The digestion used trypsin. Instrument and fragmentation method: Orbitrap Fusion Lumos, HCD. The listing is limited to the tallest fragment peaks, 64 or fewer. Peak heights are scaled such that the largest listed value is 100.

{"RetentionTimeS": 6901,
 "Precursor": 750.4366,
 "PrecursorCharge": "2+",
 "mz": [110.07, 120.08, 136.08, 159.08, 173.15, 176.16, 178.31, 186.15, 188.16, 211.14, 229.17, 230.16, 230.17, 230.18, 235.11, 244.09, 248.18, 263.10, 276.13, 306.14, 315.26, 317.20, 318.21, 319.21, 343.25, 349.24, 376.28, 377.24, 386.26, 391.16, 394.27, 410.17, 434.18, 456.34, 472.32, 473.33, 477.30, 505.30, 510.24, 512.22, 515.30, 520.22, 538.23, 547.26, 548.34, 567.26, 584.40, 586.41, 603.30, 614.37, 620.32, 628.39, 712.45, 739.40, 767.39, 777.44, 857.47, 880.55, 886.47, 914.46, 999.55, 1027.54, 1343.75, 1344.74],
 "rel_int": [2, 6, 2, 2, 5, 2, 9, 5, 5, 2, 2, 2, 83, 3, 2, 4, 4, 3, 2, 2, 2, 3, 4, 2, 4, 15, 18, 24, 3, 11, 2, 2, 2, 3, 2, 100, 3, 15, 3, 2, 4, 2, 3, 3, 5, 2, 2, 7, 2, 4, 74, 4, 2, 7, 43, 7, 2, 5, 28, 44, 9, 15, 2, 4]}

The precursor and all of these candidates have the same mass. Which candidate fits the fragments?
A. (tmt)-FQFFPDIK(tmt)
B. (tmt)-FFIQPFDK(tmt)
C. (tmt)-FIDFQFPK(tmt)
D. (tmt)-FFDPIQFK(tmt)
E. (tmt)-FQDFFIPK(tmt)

The peptide is (tmt)-FQDFFIPK(tmt) (E). Matched ions (b and y): 3 for A, 2 for B, 4 for C, 2 for D and 10 for E.

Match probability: 99%
What each peak is:
473.33	y2
230.17	intact tag
620.32	b3
914.46	b5
767.39	b4
886.47	a5
377.24	b1
376.28	y1
349.24	a1
505.30	b2
1027.54	b6
391.16	int QDF
999.55	a6
739.40	a4
586.41	y3
120.08	F immonium
880.55	y5
244.09	int QD
477.30	a2
538.23	int QDFF
263.10	int DF
410.17	int DFF
211.14	int IP
235.11	int DF-CO
603.30	b3-NH3